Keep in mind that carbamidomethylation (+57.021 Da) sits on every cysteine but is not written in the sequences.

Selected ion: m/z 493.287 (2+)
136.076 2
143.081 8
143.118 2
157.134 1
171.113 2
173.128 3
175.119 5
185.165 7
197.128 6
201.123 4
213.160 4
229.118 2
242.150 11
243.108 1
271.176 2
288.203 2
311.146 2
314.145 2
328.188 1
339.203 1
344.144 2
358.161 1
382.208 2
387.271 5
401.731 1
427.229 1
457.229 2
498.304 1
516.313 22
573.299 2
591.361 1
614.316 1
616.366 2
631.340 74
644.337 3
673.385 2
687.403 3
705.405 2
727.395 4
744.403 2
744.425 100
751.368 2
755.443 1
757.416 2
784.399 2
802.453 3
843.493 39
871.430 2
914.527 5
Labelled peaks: {"175.119": "y1", "288.203": "y2", "387.271": "y3", "516.313": "y4", "631.340": "y5", "744.425": "y6", "843.493": "y7", "914.527": "y8", "143.081": "b2", "242.150": "b3", "271.176": "y2-NH3", "498.304": "y4-H2O", "614.316": "y5-NH3", "727.395": "y6-NH3", "143.118": "int AV-CO", "171.113": "int AV", "185.165": "int VL-CO", "201.123": "int LD-CO", "213.160": "int VL", "229.118": "int LD", "328.188": "int VLD", "344.144": "int DEV", "358.161": "int LDE", "457.229": "int VLDE"}
Leading candidate: AAVLDEVLR, 99%
Mods: none
Molecular formula: C43H76N12O14
Intensity explained: 86%
Bond coverage: 8 of 8
From protein: Large ribosomal subunit protein uL1 (rplA, A0A857AAS6)
Residues: 190-198
Neutral mass: 984.559 Da
Specificity: one end was not made by the enzyme
Order not fixed by the main ion series: none

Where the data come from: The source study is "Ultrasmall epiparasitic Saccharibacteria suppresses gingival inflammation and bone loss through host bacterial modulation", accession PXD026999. The sample was sourced from Schaalia odontolytica. Sample details: material: cell wall; medium: brain heart infusion (BHI) broth; time: 24 h growth; extract: mutanolysin-released cell wall proteins. Protease for the digest: trypsin. The measurements were made on Orbitrap Fusion.